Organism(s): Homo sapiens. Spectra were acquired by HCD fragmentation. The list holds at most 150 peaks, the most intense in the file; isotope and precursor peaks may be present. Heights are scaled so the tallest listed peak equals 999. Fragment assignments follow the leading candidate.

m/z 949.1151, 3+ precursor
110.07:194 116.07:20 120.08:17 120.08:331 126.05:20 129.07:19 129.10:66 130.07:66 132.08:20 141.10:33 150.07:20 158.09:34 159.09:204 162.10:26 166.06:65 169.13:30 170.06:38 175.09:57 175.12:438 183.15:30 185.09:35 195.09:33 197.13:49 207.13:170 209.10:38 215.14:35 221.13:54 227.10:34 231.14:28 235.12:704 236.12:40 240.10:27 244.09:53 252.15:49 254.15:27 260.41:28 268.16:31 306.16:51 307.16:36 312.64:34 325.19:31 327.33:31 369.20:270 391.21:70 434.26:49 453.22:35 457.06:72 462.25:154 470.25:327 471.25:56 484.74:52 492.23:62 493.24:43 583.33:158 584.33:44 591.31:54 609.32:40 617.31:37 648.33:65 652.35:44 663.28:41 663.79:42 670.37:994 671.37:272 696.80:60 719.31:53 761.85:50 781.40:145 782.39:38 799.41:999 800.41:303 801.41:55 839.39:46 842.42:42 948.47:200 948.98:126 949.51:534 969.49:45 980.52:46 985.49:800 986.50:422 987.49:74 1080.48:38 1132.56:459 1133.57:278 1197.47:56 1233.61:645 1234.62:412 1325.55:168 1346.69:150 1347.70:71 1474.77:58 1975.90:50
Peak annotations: immonium H (110.07) | immonium F (120.08) | internal GA (129.07) | y1-NH3 (158.09) | immonium W (159.09) | a2 (169.13) | y1 (175.12) | internal GH (195.09) | b2 (197.13) | internal PH-CO (207.13) | internal HA (209.10) | internal IT (215.14) | internal PH (235.12) | internal PH isotope (236.12) | internal DGA (244.09) | internal PHA (306.16) | y3 (369.20) | y4-NH3 (453.22) | y4 (470.25) | y4 isotope (471.25) | y8-NH3^2+ (484.74) | internal PHAW (492.23) | internal PHAW isotope (493.24) | y5 (583.33) | y5 isotope (584.33) | b5 (591.31) | y10^2+ (617.31) | y6-H2O (652.35) | y6 (670.37) | y6 isotope (671.37) | y7-H2O (781.40) | y7 (799.41) | y7 isotope (800.41) | y7 2nd isotope (801.41) | y8 (985.49) | y8 isotope (986.50) | y8 2nd isotope (987.49) | b9-H2O (1080.48) | y9 (1132.56) | y9 isotope (1133.57) | y10 (1233.61) | y10 isotope (1234.62) | y11 (1346.69) | y11 isotope (1347.70) | y13 (1474.77)
ID: VPHAWVM[Oxidation]TC[Carbamidomethyl]GTDGAITFWESLTGHR (99%)
Modifications: oxidation on M7 and carbamidomethylation on C9
Intensity explained: 77%
From protein: Centrosomal protein of 76 kDa (CEP76, Q8TAP6)
Protein's organism: Homo sapiens
Precursor neutral mass: 2844.323 Da
Residues the ladder does not order: V1-P2, H3-W5, V6-D12, G13-A14, G23-H24